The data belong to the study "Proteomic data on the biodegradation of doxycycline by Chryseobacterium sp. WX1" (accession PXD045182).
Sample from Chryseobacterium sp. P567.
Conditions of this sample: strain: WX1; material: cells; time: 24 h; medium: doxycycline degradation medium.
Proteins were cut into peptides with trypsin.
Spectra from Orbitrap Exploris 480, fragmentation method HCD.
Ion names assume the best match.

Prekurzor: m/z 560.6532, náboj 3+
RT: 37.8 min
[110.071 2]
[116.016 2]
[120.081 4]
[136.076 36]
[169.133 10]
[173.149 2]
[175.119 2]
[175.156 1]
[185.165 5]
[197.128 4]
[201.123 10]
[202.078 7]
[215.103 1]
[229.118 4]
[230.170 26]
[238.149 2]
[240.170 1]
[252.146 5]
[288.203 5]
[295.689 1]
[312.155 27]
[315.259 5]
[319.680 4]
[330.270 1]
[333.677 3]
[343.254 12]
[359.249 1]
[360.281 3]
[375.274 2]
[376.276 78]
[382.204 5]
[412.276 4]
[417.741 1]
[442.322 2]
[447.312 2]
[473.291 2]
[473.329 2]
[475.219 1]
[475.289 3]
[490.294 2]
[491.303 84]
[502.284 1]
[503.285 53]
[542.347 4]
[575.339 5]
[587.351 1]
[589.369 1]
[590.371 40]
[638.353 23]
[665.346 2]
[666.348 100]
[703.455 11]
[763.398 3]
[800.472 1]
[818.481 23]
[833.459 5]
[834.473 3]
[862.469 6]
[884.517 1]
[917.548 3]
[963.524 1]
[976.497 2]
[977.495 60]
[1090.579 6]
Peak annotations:
- y1 +K[+229.1629], 376.276
- y2 +D, 491.303
- y3 +V, 590.371
- y3(2+), 295.689
- y4 +L, 703.455
- y5 +D, 818.481
- y6 +V, 917.548
- b1 +[+229.1629]-I, 343.254
- b2 +C[+57.0215], 503.285
- b3 +Y, 666.348
- b4 +P, 763.398
- b5 +V, 862.469
- b6 +D, 977.495
- b7 +L, 1090.579
- y1-NH3, 359.249
- y2-H2O, 473.291
- y5-H2O, 800.472
- a1, 315.259
- a2, 475.289
- a3, 638.353
- a5, 834.473
- internal-PV-CO, 169.133
- internal-PV, 197.128
- internal-DL-CO, 201.123
- internal-VD, 215.103
- internal-DL, 229.118
- internal-PVD, 312.155
- internal-YPVD, 475.219
- immonium Y, 136.076
- tag ion, 230.170
Sequences that fit:
1. [+229.1629]-IC[+57.0215]YPVDLVDK[+229.1629] | 99%
Formula: C71[13C]8H128N14[15N]2O21S
Precursor mass error: +0.5 ppm
Matched intensity: 87%
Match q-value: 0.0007
Measured neutral mass: 1678.938 Da
Order not shown by the fragments: none